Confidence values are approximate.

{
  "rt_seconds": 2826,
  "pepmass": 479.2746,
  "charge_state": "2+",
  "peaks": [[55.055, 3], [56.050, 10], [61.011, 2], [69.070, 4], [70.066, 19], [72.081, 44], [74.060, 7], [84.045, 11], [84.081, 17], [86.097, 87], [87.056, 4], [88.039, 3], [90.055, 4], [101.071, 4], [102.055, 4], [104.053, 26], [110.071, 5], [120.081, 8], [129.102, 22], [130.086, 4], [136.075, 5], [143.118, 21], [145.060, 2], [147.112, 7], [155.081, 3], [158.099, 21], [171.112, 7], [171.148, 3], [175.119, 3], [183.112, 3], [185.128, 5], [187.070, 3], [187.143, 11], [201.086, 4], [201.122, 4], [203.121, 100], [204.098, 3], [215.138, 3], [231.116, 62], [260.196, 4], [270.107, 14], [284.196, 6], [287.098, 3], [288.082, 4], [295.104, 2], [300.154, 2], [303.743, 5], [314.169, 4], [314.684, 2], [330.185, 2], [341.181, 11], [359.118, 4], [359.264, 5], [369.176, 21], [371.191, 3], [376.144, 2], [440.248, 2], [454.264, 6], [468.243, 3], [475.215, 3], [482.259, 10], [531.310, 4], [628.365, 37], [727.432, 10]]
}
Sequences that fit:
1. MVVPGDVLK [99%]
Mods: none; Calculated monoisotopic mass: 956.5365 Da; Share of listed intensity explained: 69%; Bond coverage: 6 of 8; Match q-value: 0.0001; Species: Fructobacillus tropaeoli; Precursor neutral mass: 956.535 Da; Order not shown by the fragments: M1-V2, G5-D6
Ions assigned: 70.066 = Imm-P | 72.081 = Imm-V | 84.081 = Imm-K-NH3 | 86.097 = Imm-L/I | 88.039 = Imm-D | 104.053 = Imm-M | 129.102 = y1-H2O | 130.086 = y1-NH3 | 147.112 = y1 | 155.081 = int PG | 203.121 = a2 | 231.116 = b2 | 260.196 = y2 | 270.107 = int PGD | 314.684 = y6++ | 330.185 = b3 | 359.264 = y3 | 369.176 = int VPGD | 482.259 = int PGDVL | 531.310 = y5 | 628.365 = y6 | 727.432 = y7

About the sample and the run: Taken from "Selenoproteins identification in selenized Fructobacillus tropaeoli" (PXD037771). The material is from Fructobacillus tropaeoli. Experimental condition: strain: CRL 2034; material: cell-free extract; medium: MRSf; time: 24 h growth; extract: size-exclusion chromatography selenium peak fraction, trypsin digest. Cleavage enzyme: trypsin. Spectra were acquired by HCD fragmentation; the instrument was Q Exactive HF.